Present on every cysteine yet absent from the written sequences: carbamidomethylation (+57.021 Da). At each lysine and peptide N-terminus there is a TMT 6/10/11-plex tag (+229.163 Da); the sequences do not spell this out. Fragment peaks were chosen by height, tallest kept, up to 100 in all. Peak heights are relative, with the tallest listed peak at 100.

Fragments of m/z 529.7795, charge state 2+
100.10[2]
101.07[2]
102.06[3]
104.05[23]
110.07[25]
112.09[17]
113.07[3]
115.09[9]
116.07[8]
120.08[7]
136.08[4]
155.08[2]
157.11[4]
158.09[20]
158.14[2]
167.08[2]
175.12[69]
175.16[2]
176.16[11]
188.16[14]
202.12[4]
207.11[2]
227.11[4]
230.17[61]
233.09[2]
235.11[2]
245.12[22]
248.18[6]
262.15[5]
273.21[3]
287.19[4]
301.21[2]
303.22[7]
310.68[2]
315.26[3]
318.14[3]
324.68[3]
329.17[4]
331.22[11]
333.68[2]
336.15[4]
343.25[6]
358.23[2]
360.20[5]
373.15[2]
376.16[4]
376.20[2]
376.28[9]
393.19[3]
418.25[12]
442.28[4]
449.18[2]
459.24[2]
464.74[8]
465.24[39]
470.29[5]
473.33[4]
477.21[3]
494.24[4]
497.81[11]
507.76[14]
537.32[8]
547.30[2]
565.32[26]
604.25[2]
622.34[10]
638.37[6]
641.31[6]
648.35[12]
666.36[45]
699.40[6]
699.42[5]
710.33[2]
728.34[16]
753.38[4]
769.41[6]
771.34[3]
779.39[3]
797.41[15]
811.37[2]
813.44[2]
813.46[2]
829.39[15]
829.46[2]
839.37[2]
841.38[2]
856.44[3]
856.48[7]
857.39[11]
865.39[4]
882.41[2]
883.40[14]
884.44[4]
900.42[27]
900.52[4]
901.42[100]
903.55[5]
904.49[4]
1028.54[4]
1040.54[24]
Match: TSFTMSR 99%
Modifications: only the fixed ones; Formula: C42[13C]4H76N11[15N]O14S; Calculated monoisotopic mass: 1057.5429 Da; Precursor mass error: +1.4 ppm; Bond coverage: 6 of 6; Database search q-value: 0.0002; Observed mass: 1057.544 Da
Interpreted peaks:
* 104.05 = imm(M)
* 112.09 = imm(R-NH3)
* 120.08 = imm(F)
* 157.11 = y1-H2O
* 158.09 = y1-NH3
* 175.12 = y1
* 230.17 = whole tag
* 245.12 = y2-NH3
* 262.15 = y2
* 303.22 = a1
* 318.14 = int SFT-H2O
* 331.22 = b1
* 336.15 = int SFT
* 376.16 = y3-NH3
* 393.19 = y3
* 418.25 = b2
* 477.21 = y4-NH3
* 494.24 = y4
* 537.32 = a3
* 547.30 = b3-H2O
* 565.32 = b3
* 638.37 = a4
* 641.31 = y5
* 648.35 = b4-H2O
* 666.36 = b4
* 710.33 = y6-H2O
* 728.34 = y6
* 769.41 = a5
* 779.39 = b5-H2O
* 797.41 = b5
* 856.44 = a6
* 884.44 = b6

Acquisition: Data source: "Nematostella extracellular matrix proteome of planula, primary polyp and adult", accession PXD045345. The analysed material came from Nematostella vectensis. Experimental condition: material: decellularized mesoglea (extracellular matrix). Proteins were proteolysed with trypsin. For these measurements the instrument was Q Exactive.